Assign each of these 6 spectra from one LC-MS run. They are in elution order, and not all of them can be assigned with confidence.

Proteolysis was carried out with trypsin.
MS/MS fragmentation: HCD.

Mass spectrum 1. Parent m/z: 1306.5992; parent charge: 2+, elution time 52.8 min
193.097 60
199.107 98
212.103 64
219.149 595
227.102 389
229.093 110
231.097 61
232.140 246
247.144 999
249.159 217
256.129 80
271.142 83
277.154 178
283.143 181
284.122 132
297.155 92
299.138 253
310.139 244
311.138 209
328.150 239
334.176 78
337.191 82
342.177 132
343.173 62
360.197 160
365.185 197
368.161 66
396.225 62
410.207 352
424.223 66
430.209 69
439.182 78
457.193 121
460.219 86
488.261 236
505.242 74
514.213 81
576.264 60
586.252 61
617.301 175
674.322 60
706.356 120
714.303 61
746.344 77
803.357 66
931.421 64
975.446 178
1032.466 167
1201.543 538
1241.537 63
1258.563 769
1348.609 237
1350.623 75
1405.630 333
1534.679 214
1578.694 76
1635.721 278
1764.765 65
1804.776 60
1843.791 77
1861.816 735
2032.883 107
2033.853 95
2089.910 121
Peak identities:
- y2+ +GR, 232.140
- y3+ +Q, 360.197
- y4+ +Q, 488.261
- y5+ +E, 617.301
- y6+ +E(+57.02), 803.357
- y7+ +Q, 931.421
- y8+ +T, 1032.466
- y10+ +PE, 1258.563
- y11+ +F, 1405.630
- y12+ +E, 1534.679
- y13+ +T, 1635.721
- y14+ +E, 1764.765
- y15+ +P, 1861.816
- y17+ +GN, 2032.883
- y18+ +G, 2089.910
- b2+ +VF, 247.144
- b3+ +Y, 410.207
- y3-NH3+, 343.173
- y10-NH3+, 1241.537
- y15-H2O+, 1843.791
- a2+, 219.149
- internal PE-CO, 199.107
- internal NP, 212.103
- internal PE, 227.102
- internal GGN, 229.093
- internal ET, 231.097
- internal YL-CO, 249.159
- internal YL, 277.154
- internal FY-CO, 283.143
- internal PET-H2O, 310.139
- internal FY, 311.138
- internal PET, 328.150
- internal YLG, 334.176
- internal LGGN, 342.177
- internal FYL, 424.223
- internal PETE, 457.193
Best hit: VFYLGGNPETEFPETQE(+57.02)EQQGR [long shot, 35%] or VFYLGGNPETEFPETQEE(+57.02)QQGR [long shot, 20%] or VFYLGGNPETEFPE(+57.02)TQEEQQGR [long shot, 15%]
Positional isomers that this scan does not fully resolve.

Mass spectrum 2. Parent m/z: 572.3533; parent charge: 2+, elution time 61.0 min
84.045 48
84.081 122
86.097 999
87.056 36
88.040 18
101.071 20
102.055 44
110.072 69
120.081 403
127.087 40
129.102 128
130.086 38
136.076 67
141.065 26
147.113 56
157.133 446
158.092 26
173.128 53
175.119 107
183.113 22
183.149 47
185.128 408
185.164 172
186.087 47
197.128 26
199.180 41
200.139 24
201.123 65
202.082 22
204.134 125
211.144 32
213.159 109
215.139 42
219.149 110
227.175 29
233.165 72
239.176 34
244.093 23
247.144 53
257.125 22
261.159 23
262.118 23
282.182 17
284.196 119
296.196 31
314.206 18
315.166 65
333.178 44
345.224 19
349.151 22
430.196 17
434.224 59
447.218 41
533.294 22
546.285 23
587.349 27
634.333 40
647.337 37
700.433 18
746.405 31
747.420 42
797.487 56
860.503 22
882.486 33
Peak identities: nothing assigned
Best hit: no confident match

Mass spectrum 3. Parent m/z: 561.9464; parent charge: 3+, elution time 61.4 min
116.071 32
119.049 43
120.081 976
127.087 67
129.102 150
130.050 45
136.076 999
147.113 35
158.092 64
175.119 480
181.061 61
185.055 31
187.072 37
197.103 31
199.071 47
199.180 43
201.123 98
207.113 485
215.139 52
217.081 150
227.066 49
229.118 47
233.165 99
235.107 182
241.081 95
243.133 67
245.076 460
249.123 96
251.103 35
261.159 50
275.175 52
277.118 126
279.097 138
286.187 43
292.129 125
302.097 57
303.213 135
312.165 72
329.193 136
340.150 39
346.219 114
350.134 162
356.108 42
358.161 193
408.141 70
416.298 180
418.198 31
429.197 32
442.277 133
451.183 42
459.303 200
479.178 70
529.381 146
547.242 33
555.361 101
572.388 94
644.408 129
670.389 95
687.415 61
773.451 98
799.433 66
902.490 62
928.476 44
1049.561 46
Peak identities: nothing assigned
Best hit: no peptide assigned

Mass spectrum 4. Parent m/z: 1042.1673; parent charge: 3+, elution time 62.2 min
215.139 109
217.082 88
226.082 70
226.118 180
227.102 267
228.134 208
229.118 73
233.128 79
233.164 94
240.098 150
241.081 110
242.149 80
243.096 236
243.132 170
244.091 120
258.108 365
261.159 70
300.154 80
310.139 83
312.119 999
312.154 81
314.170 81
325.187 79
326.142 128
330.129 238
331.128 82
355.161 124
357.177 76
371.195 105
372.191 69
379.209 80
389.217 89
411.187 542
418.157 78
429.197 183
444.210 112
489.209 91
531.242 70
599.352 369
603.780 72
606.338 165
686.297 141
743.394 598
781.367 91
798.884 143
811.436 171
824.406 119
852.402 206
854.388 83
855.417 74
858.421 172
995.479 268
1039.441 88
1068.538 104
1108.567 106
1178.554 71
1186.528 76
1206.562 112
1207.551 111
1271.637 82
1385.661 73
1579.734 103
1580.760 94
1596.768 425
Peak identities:
- y4+, 389.217
- y6+ +PL, 599.352
- y8+ +PD, 811.436
- y11+ +GAE, 1068.538
- b2+ +ES, 217.082
- b9+, 1039.441
- b10+ +F, 1186.528
- y4-NH3+, 372.191
Best hit: ESDEHVGWVFPESNTEVLGAEPDPLNGAK selected as M+1 [toss-up, 55%]

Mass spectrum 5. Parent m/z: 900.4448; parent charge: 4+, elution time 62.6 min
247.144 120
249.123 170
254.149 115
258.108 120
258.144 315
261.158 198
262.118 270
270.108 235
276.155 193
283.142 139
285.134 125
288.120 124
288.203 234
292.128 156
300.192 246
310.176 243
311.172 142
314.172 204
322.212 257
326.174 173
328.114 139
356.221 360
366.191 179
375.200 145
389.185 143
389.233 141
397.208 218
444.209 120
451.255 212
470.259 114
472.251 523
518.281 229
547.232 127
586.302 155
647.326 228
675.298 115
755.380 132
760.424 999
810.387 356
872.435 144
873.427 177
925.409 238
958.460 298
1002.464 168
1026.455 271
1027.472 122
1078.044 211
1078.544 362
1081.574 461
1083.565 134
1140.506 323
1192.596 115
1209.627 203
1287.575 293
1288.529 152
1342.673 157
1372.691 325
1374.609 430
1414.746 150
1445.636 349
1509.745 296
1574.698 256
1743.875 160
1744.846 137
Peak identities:
- y9+, 1081.574
- y10+ +Q, 1209.627
- y11+ +Y, 1372.691
- y12+ +H, 1509.745
- y12++, 755.380
- y14+ +PH, 1743.875
- y14++, 872.435
- y18++, 1078.044
- b3+ +SLV, 300.192
- y10-NH3+, 1192.596
- y18++ M+1, 1078.544
Best hit: SLVFTSDYAGISAEPISNPHHYQPYGEIFTVR selected as M+3 [toss-up, 55%] or SLVFTSDYAGISAEPISN(+0.98)PHHYQPYGEIFTVR selected as M+2 [long shot, 5%]
Deamidation and a 13C precursor both add about 1 Da.

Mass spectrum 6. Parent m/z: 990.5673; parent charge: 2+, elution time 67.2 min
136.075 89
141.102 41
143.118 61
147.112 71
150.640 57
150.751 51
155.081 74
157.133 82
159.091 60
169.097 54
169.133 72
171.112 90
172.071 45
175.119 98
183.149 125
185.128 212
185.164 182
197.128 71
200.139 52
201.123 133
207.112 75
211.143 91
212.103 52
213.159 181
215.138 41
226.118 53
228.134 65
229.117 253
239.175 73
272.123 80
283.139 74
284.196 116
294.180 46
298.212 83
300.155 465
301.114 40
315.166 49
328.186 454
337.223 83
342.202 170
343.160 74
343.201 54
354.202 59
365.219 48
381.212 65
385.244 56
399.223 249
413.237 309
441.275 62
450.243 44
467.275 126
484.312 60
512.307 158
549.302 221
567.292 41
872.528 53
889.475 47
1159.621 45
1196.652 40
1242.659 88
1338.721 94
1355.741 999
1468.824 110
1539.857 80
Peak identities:
- y8+, 889.475
- y10+ +NR, 1159.621
- y12+ +PV, 1355.741
- y13+ +I, 1468.824
- y14+ +A, 1539.857
- b2+ +VL, 213.159
- b3+ +D, 328.186
- b4+ +L, 441.275
- b5+ +A, 512.307
- y12-NH3+, 1338.721
- a2+, 185.164
- a5+, 484.312
- internal PGQ, 283.139
- internal LAI, 298.212
- internal DLA, 300.155
- internal LDL, 342.202
- internal LDLA, 413.237
Best hit: VLDLAIPVNRPGQLQSFL [long shot, 30%] or VLDLAIPVNRPGQIQSFL [long shot, 30%] or VLDLALPVNRPGQLQSFL [long shot, 30%]
These differ only by I and L, which have the same mass.